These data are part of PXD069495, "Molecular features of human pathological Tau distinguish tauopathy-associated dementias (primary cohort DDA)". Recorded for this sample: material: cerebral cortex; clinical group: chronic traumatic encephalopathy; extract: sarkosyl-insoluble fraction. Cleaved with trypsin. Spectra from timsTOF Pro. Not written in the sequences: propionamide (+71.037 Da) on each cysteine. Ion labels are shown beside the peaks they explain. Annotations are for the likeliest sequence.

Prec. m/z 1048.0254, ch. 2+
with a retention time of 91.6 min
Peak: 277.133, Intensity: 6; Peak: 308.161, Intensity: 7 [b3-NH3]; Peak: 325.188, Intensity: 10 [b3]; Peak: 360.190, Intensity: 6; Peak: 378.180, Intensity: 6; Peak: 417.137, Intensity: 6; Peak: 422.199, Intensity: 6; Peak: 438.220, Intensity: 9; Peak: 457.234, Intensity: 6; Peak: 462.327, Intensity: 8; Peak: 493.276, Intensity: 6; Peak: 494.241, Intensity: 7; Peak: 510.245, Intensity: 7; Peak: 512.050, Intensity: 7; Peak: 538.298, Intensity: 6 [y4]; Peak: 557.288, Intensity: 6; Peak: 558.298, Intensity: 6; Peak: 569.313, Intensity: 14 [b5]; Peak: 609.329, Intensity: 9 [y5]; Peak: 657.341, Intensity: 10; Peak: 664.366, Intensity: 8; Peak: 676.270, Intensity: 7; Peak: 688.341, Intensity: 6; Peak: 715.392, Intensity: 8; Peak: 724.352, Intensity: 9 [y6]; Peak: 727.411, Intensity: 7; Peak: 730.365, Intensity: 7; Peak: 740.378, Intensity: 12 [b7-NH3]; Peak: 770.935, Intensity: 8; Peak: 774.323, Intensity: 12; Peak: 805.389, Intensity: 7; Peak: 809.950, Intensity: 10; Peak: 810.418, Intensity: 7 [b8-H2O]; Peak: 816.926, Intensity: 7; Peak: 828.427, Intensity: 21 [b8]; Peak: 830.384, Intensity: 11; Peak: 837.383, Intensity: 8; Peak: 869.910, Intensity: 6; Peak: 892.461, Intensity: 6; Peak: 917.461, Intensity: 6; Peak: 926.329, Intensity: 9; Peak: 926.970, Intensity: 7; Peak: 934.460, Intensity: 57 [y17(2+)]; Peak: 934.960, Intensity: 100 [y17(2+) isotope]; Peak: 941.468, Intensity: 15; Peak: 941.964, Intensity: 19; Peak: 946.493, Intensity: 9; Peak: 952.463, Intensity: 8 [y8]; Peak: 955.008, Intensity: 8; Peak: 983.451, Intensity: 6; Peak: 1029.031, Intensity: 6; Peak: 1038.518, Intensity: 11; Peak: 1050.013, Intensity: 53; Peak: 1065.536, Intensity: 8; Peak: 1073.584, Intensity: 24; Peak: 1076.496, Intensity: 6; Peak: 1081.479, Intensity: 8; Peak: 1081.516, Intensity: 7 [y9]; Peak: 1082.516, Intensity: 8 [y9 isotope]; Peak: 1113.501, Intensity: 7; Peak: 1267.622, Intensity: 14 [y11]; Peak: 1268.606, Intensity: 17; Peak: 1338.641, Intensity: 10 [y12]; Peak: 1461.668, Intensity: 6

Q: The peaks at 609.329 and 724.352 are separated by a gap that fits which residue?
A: The residue matching the gap of 115.023 is aspartate (D), residue mass 115.027.

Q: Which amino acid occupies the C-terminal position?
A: It is arginine (R).

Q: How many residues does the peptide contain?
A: The peptide is 19 residues long.

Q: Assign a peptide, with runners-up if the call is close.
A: NLPIMSTASVEIDDALYSR
Confidence: confident, 99%

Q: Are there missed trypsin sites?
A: The peptide contains none.

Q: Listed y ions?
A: y4, y5, y6, y8, y9, y11, y12 and y17.

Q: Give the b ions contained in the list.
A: b3, b5 and b8.

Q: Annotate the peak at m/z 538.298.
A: The peak at m/z 538.298 is the ion y4, which here means the last 4 residues (LYSR), charge 1+.